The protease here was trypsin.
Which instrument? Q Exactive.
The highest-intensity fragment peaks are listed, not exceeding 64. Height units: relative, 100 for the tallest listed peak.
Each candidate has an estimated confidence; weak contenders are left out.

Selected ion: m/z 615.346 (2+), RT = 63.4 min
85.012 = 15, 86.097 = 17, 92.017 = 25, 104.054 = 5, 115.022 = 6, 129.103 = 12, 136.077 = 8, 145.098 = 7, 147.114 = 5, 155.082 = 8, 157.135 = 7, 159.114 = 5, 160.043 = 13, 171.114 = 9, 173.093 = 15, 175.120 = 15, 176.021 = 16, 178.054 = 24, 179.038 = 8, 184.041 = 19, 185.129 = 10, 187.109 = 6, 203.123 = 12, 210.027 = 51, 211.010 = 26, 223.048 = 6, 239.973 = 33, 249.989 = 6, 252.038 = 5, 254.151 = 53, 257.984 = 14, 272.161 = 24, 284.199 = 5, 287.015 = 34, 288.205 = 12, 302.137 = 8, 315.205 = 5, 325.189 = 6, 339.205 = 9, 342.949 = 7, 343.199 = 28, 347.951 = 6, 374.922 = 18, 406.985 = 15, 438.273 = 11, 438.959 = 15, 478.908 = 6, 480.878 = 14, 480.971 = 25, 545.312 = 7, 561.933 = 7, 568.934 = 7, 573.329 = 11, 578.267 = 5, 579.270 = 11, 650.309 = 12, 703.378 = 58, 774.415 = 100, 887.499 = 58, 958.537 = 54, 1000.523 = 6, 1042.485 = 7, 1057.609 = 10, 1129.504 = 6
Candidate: ATVALASAQELR (99%)
Modifications: none
Intensity explained: 49%
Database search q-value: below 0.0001
Precursor neutral mass: 1228.677 Da
Stretches of unproven order: A1-T2, S7-A8, Q9-E10
Fragment ions:
| m/z | ion |
|---|---|
| 86.097 | imm(L/I) |
| 145.098 | a(2) |
| 155.082 | b(2)-H2O |
| 157.135 | int AL-CO |
| 171.114 | int VA |
| 173.093 | b(2) |
| 175.120 | y(1) |
| 185.129 | int AL |
| 254.151 | b(3)-H2O |
| 272.161 | b(3) |
| 284.199 | int VAL |
| 288.205 | y(2) |
| 315.205 | a(4) |
| 325.189 | b(4)-H2O |
| 343.199 | b(4) |
| 438.273 | b(5)-H2O |
| 545.312 | y(4) |
| 703.378 | y(6) |
| 774.415 | y(7) |
| 887.499 | y(8) |
| 958.537 | y(9) |
| 1057.609 | y(10) |